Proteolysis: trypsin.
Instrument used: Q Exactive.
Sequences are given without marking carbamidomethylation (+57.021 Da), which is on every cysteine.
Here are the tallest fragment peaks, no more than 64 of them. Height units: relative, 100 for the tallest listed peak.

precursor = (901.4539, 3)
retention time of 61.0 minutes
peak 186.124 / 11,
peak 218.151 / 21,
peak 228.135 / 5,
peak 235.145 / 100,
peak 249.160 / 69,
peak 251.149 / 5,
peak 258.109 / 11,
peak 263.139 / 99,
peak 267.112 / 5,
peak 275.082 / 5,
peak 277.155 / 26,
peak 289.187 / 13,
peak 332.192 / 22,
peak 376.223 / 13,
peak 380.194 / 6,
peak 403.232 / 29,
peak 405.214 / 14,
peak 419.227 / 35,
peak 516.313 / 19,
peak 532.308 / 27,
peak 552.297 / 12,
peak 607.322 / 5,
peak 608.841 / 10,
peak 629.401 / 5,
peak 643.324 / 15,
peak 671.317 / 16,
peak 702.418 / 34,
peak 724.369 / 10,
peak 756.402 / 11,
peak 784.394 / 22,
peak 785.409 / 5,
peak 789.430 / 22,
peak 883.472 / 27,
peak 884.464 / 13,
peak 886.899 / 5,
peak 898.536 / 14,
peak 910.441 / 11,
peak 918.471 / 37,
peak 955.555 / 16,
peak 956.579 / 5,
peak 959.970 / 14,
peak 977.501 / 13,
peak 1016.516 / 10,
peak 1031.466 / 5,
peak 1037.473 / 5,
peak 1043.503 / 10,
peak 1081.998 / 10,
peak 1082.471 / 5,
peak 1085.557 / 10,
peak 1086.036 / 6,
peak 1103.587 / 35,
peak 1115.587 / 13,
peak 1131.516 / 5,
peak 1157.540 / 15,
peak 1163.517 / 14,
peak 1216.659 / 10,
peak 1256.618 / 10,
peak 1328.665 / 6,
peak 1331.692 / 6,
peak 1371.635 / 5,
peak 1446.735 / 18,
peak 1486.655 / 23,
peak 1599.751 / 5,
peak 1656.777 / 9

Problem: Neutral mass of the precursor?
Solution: With 1.00728 as the proton mass, (m/z − 1.00728) × 3 = 2701.340 Da.

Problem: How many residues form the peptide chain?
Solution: The peptide is 23 residues long.

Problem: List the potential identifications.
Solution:
1. YIQEHLVCNVDDLGKECIINAAK, probability 90%

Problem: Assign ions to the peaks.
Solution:
186.124 → int GK
218.151 → y2
228.135 → int IN
249.160 → a2
251.149 → int HL
258.109 → int QE
267.112 → int EH
275.082 → int CN
277.155 → b2
289.187 → y3
380.194 → int EHL
403.232 → y4
405.214 → b3
516.313 → y5
552.297 → y10++
608.841 → y11++
629.401 → y6
643.324 → a5
671.317 → b5
756.402 → a6
784.394 → b6
789.430 → y7
883.472 → b7
910.441 → y16++
918.471 → y8
959.970 → y17++
1016.516 → y18++
1037.473 → b17++
1043.503 → b8
1103.587 → y10
1157.540 → b9
1216.659 → y11
1256.618 → b10
1331.692 → y12
1371.635 → b11
1446.735 → y13
1486.655 → b12
1599.751 → b13
1656.777 → b14

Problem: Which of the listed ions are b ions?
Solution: b2, b3, b5, b6, b7, b8, b9, b10, b11, b12, b13, b14 and b17.

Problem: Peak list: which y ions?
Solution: y2, y3, y4, y5, y6, y7, y8, y10, y11, y12, y13, y16, y17 and y18.